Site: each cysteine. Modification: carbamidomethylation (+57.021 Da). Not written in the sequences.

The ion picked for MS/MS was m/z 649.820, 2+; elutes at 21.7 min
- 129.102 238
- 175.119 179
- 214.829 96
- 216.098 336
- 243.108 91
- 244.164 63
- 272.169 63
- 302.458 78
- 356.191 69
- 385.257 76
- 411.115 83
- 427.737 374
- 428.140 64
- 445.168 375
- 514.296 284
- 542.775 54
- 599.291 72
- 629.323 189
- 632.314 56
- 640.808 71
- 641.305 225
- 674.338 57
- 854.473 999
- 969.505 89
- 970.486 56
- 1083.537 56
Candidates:
1. TNNDPKDELPR [99%]
Molecular formula: C53H87N17O21
Theoretical neutral mass: 1297.6262 Da
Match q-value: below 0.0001
Protein match: Uncharacterized protein (A0A7M7H5T0)
Protein positions: 418-428
Species: Nasonia vitripennis
Observed mass: 1297.625 Da
Stretches of unproven order: P5-K6
Ion assignments:
- 175.119: y1
- 272.169: y2
- 385.257: y3
- 514.296: y4
- 629.323: y5
- 854.473: y7
- 427.737: y7++
- 969.505: y8
- 1083.537: y9
- 599.291: y10++
- 216.098: b2
- 445.168: b4
- 428.140: b4-NH3
- 640.808: precursor-H2O++
- 641.305: precursor-NH3++

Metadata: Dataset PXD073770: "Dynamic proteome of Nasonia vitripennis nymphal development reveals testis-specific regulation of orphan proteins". The sample under study is from Nasonia vitripennis. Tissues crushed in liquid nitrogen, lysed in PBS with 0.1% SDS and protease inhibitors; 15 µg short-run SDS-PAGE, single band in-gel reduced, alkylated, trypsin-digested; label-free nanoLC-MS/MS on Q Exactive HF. Enzymatic digestion was performed using trypsin. Measured on Q Exactive HF.